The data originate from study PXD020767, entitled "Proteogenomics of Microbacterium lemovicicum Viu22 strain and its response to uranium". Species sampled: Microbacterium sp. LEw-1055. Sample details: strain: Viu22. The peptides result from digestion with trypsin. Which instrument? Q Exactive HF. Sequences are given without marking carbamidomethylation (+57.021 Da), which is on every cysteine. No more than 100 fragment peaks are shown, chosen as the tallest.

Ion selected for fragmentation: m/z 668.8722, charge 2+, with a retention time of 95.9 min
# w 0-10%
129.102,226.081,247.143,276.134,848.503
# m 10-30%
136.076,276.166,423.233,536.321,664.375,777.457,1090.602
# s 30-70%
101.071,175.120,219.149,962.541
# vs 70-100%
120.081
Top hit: VFQNALQLFTR
Chance of being right: 99%
Molecular formula: C62H97N17O16
Theoretical neutral mass: 1335.7299 Da
Precursor error: -0.1 ppm
Explained intensity: 92%
Backbone bonds with an ion: 9 of 10
Residues whose order the peaks leave open: V1-F2
Labelled peaks:
- 175.120: y1
- 276.166: y2
- 423.233: y3
- 536.321: y4
- 664.375: y5
- 777.457: y6
- 848.503: y7
- 962.541: y8
- 1090.602: y9
- 247.143: b2
- 219.149: a2
- 276.134: FQ internal
- 101.071: imm(Q)
- 120.081: imm(F)